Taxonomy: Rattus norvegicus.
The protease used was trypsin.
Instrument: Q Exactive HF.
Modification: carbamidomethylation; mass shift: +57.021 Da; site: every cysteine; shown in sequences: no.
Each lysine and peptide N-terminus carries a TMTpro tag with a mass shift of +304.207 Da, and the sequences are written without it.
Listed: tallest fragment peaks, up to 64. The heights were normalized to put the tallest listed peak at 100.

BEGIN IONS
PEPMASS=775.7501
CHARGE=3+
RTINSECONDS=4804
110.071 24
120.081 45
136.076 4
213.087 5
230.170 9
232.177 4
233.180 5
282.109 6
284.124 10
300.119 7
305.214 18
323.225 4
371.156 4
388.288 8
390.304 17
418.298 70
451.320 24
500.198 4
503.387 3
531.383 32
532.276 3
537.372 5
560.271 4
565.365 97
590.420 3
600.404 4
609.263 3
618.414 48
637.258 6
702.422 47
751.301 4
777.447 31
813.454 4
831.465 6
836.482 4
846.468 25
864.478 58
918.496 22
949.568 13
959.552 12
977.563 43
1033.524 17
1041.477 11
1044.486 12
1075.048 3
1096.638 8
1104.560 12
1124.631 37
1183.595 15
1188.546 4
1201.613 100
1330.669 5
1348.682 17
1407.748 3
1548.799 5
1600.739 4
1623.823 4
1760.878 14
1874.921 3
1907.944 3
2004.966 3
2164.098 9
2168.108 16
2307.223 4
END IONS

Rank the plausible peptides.
LFPDSLFPADSEHNK
Confidence: 99%
Not ruled out: none found

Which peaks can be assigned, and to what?
110.071 = imm(H) | 120.081 = imm(F) | 213.087 = internal PD | 282.109 = internal PDS-H2O | 284.124 = internal PAD | 300.119 = internal PDS | 305.214 = cleaved tag | 371.156 = internal PADS | 390.304 = a1 | 418.298 = b1 | 451.320 = y1 | 500.198 = internal PADSE | 537.372 = a2 | 560.271 = internal PDSLF | 565.365 = b2 | 637.258 = internal PADSEH | 702.422 = y3 | 777.447 = b4 | 813.454 = y4-H2O | 831.465 = y4 | 836.482 = a5 | 846.468 = b5-H2O | 864.478 = b5 | 918.496 = y5 | 949.568 = a6 | 959.552 = b6-H2O | 977.563 = b6 | 1033.524 = y6 | 1096.638 = a7 | 1104.560 = y7 | 1124.631 = b7 | 1183.595 = y8-H2O | 1201.613 = y8 | 1330.669 = y9-H2O | 1348.682 = y9 | 1407.748 = b10 | 1548.799 = y11 | 1623.823 = b12 | 1760.878 = b13 | 1874.921 = b14 | 1907.944 = y14

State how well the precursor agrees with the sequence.
The theoretical m/z is 775.7505, which gives an error of -0.6 ppm.

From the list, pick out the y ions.
y1, y3, y4, y5, y6, y7, y8, y9, y11 and y14.